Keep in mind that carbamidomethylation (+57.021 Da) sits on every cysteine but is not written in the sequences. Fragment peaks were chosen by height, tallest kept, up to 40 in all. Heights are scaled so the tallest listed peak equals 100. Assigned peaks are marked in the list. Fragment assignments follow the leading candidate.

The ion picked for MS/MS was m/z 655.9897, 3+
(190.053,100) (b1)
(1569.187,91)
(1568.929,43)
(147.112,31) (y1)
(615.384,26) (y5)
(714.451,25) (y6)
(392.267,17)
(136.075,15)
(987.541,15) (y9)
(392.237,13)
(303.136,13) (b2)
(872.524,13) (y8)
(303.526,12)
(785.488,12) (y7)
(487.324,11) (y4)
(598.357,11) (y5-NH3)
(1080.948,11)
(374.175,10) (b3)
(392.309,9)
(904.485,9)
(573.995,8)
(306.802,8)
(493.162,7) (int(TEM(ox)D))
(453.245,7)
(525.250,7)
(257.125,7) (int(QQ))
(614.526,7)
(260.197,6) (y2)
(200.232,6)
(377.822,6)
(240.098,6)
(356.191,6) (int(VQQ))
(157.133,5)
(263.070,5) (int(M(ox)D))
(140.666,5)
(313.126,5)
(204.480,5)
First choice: (ac)-M(ox)LATEM(ox)DLDSAVQQVLK - confident, 99%
Mods: acetylation on the N-terminus, oxidation on M1 and oxidation on M6
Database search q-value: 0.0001
Protein: 40S ribosomal protein S12 (G4VAJ9)
Protein positions: 1-17
Protein's organism: Schistosoma mansoni

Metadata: The sample derives from Schistosoma mansoni. Sample conditions: material: esophageal fragment; time: adult, 45 days after mouse infection. Enzymatic digestion was performed using trypsin.